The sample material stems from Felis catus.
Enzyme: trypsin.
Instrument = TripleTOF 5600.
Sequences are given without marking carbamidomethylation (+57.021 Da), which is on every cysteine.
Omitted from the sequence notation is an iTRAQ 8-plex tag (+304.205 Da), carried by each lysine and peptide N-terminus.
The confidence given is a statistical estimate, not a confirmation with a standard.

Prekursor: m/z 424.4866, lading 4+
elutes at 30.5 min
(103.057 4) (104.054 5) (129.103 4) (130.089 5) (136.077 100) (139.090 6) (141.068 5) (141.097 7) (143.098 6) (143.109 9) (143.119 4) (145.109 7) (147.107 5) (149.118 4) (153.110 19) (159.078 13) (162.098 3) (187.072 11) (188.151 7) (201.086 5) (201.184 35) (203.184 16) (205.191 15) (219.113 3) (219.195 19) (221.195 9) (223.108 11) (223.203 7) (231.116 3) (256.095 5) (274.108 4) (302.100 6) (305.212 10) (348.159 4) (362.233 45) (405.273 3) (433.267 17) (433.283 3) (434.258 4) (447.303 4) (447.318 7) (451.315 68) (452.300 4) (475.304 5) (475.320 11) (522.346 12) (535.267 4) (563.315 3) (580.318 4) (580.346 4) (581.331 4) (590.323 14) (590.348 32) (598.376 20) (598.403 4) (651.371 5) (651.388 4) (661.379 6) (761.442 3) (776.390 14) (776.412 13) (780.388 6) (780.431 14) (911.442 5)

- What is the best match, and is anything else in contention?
  GLDADASYFK 90%

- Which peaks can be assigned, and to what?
  451.32 y1; 598.38 y2; 761.44 y3; 362.23 b1; 475.32 b2; 590.35 b3; 661.38 b4; 776.41 b5; 447.32 a2; 187.07 int DA; 136.08 imm(Y); 305.21 cleaved tag

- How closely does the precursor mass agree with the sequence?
  The computed m/z is 424.4857; the error is therefore +2.1 ppm.